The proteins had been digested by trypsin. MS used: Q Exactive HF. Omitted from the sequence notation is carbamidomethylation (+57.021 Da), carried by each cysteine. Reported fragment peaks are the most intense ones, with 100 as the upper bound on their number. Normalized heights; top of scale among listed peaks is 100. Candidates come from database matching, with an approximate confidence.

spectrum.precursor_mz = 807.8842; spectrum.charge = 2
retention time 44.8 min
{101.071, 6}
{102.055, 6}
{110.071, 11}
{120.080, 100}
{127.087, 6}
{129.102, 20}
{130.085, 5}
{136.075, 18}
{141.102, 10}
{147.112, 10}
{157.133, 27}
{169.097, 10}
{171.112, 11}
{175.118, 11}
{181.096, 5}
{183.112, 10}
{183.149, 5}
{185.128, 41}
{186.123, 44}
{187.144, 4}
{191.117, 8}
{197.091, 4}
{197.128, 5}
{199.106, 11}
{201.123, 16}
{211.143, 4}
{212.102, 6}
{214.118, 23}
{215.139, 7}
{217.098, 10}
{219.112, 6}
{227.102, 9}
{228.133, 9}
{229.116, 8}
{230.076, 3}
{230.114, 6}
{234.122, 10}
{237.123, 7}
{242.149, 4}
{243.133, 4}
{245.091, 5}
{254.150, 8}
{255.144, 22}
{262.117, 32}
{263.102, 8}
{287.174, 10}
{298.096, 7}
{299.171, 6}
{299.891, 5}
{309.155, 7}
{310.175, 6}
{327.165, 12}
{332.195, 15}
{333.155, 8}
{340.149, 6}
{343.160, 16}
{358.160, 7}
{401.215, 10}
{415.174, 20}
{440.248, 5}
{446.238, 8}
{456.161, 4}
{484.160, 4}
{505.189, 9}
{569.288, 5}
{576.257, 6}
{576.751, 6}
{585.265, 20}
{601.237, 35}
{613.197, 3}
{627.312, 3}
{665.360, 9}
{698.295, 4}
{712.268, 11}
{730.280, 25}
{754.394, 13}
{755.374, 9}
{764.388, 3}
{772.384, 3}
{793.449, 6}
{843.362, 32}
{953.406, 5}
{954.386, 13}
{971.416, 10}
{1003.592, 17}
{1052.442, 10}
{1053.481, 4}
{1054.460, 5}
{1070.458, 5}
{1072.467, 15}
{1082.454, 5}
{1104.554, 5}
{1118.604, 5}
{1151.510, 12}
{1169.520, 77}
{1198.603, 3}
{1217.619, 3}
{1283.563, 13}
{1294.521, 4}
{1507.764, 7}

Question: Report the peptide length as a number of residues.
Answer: Residues: 14.

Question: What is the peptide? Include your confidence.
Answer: LAFNPTQLEGQ(+0.98)CHV (0.98)

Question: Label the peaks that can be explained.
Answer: 120.08 immonium F, 1169.52 y10, 185.13 b2, 601.24 y5, 843.36 y7, 262.12 FN internal, 157.13 a2, 730.28 y6, 255.14 y2, 415.17 y3, 585.27 y10(2+), 332.20 b3, 1072.47 y9, 954.39 y8-NH3, 1283.56 y11, 327.17 PTQ internal, 1151.51 y10-H2O, 199.11 PT internal, 110.07 immonium H, 171.11 PT-CO internal, 712.27 y6-H2O, 971.42 y8, 234.12 FN-CO internal, 755.37 b7-NH3, 333.16 AFN internal, 191.12 AF-CO internal, 446.24 b4, 309.16 PTQ-H2O internal, 298.10 CH internal, 215.14 LE-CO internal, 219.11 AF internal, 101.07 immonium Q, 212.10 NP internal, 576.75 y10-NH3(2+), 230.11 TQ internal, 102.06 immonium E, 576.26 y10-H2O(2+), 953.41 y8-H2O, 440.25 PTQL internal, 1054.46 y9-H2O, 181.10 PT-H2O internal, 569.29 PTQLE internal, 243.13 LE internal, 484.16 GQ(+0.98)CH internal, 242.15 QL internal, 627.31 b6-NH3

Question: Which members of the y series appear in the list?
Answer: y2, y3, y5, y6, y7, y8, y9, y10 and y11.